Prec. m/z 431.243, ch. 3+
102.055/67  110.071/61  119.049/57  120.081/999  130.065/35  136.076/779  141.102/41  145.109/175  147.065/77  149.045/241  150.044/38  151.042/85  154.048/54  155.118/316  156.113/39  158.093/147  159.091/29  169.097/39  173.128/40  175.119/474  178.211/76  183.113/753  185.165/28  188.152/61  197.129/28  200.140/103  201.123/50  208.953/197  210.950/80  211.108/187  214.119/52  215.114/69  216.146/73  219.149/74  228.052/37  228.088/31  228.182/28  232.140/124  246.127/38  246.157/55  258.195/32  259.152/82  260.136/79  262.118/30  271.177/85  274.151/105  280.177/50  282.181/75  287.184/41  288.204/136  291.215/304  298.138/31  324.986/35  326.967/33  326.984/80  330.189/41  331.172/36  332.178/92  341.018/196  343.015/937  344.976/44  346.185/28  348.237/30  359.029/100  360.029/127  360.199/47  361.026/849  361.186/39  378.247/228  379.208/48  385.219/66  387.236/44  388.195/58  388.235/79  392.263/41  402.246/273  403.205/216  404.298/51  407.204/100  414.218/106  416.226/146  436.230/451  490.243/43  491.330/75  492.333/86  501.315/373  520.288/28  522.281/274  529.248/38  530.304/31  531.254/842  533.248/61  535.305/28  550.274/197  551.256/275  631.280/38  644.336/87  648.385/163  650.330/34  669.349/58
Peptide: [iTRAQ4plex]-AAEDLFVNIR (99%)
Modified residues: an iTRAQ 4-plex tag on the N-terminus | Elemental formula: C55[13C]3H94N15[15N]O17 | Share of listed intensity explained: 30% | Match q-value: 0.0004 | From protein: Nck-associated protein 1 (Nckap1, P28660) | Position in protein: 306-315 | Protein's organism: Mus musculus | Neutral mass: 1290.707 Da | Residues the ladder does not order: none
Annotated peaks:
175.119 → y1
288.204 → y2
402.246 → y3
501.315 → y4
648.385 → y5
216.146 → b1
287.184 → b2
416.226 → b3
531.254 → b4
644.336 → b5
158.093 → y1-NH3
271.177 → y2-NH3
385.219 → y3-NH3
188.152 → a1
388.235 → a3
361.186 → int(FVN)
102.055 → Imm-E
120.081 → Imm-F
145.109 → intact tag

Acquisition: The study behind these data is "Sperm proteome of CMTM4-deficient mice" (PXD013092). Taxonomy: Mus musculus. Experimental condition: material: sperm; itraq mix: Cmtm4 knockout and wild type. The proteins were cleaved with trypsin. Mass spectrometer used: Q Exactive.